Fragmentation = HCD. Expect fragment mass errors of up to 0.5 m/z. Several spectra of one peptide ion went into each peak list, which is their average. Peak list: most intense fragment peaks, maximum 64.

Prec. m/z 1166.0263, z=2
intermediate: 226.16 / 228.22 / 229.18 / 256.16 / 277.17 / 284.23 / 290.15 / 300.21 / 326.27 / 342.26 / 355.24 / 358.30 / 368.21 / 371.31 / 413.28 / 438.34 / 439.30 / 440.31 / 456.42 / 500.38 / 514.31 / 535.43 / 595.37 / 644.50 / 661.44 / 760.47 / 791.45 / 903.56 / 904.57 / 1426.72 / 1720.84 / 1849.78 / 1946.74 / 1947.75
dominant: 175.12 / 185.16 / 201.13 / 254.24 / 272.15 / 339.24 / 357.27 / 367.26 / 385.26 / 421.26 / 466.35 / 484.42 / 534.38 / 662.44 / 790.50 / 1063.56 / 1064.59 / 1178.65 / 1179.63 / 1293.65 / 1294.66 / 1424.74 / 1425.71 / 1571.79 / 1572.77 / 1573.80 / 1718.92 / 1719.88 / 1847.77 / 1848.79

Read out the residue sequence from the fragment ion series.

A neutral mass of 2330.038 Da follows from the precursor at m/z 1166.0263 with charge 2+.

y ions: C-terminus first, starting mass water plus a proton (19.018):
y1 175.12: +156.10 = R
y2 290.15: +115.03 = D
y3 421.26: +131.11 = M
y4 534.38: +113.12 = L/I
y5 662.44: +128.06 = K/Q
y6 790.50: +128.06 = K/Q
y7 903.56: +113.06 = L/I
y ion 1063.56: +160.00 = a gap that may be C + G (this step gives no order)
y ion 1178.65: +115.09 = D
y ion 1293.65: +115.00 = D
y ion 1424.74: +131.09 = M
y ion 1571.79: +147.05 = F
y ion 1718.92: +147.13 = F
y ion 1847.77: +128.85 = E
From the last y ion up to MH+: 483.28 = a stretch of undetermined residues

The b series is read from the N-terminus and starts from a proton (1.007):
b2 201.13: +200.12 = a gap that may be A + E, or C + P, or L/I + S, or T + V (this step gives no order)
b3 272.15: +71.02 = A
b4 385.26: +113.11 = L/I
b5 484.42: +99.16 = V
b7 760.47: +276.05 = a gap that may be E + F, or E + M(+15.99), or L/I + Y (this step gives no order)

So far the sequence reads (200.12 Da)ALVEFFMDD(160.00 Da)L(K/Q)(K/Q)LMDR, with masses in place of the unread parts. Mass does not tell L from I, so L stands for either.

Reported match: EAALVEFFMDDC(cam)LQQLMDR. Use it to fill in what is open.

Gap 200.12 -> EA (200.080)
Gap 160.00 -> C(cam) (160.031)
Calculated mass 2330.038 Da; observed 2330.038 Da.

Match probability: 99%
Fragment assignments: 175.12 y1, 290.15 y2, 421.26 y3, 534.38 y4, 662.44 y5, 790.50 y6, 903.56 y7, 1063.56 y8, 1178.65 y9, 1293.65 y10, 1424.74 y11, 1571.79 y12, 1718.92 y13, 1847.77 y14, 201.13 b2, 272.15 b3, 385.26 b4, 484.42 b5, 760.47 b7, 644.50 y5-H2O, 254.24 b3-H2O, 367.26 b4-H2O, 466.35 b5-H2O, 595.37 b6-H2O, 357.27 a4, 456.42 a5, 535.43 y4 isotope, 791.45 y6 isotope, 1064.59 y8 isotope, 1179.63 y9 isotope, 1294.66 y10 isotope, 1425.71 y11 isotope, 1572.77 y12 isotope, 1719.88 y13 isotope, 1848.79 y14 isotope